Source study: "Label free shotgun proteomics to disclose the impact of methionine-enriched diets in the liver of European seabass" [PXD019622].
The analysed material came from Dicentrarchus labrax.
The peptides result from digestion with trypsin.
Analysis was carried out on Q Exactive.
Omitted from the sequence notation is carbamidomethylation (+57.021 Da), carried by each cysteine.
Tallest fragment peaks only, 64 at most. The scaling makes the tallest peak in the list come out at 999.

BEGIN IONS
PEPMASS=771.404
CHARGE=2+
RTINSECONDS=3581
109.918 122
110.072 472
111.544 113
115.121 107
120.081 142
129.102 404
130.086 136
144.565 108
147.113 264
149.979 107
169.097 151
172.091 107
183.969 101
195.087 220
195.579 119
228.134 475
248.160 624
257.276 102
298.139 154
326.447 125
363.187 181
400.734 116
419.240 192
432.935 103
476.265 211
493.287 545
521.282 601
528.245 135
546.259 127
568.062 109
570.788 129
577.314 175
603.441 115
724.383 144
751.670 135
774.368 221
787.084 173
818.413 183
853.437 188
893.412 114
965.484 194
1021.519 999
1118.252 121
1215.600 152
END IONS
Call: GGLVGHPAEFTIDTK (0.99)
PTMs: none
Molecular formula: C69H108N18O22
Matched intensity: 70%
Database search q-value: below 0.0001
Neutral mass: 1540.793 Da
Order taken from the database: G1-L3, G5-H6, P7-E9
Annotated peaks: Imm-H (110.072), Imm-F (120.081), y1-H2O (129.102), y1-NH3 (130.086), y1 (147.113), internal-PA (169.097), internal-GH (195.087), b3 (228.134), y2 (248.160), internal-PAE (298.139), y3 (363.187), y4 (476.265), a6 (493.287), b6 (521.282), internal-PAEFT (546.259), y10-H2O^2 (570.788), y5 (577.314), y6 (724.383), b9 (818.413), b10 (965.484), y9 (1021.519), y11 (1215.600)